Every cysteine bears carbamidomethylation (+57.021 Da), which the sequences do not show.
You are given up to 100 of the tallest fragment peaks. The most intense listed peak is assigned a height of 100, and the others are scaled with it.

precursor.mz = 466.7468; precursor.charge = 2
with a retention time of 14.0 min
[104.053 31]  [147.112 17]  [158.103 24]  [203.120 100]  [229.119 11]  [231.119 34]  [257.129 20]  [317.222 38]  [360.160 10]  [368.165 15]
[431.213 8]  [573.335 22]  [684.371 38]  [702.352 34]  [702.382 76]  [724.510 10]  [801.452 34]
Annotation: y1 147.11; y3 317.22; y6 573.34; y7 702.38; y8 801.45; b2 231.12; b3 360.16; y7-H2O 684.37; a2 203.12; internal-VE 229.12; imm(M) 104.05
Proposed sequence: MVEAGQLGK (0.99)
Modifications: none; Theoretical neutral mass: 931.4797 Da; Mass error: -0.7 ppm; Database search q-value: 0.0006; Observed mass: 931.479 Da

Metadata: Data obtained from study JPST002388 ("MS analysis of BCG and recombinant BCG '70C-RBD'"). Recorded for this sample: organism: Mycobacterium bovis BCG; medium: Sauton medium; extract: SDS-PAGE gel band, in-gel trypsin digest. Peptides were generated by digestion with trypsin. The experiment used TripleTOF 5600 as its mass spectrometer.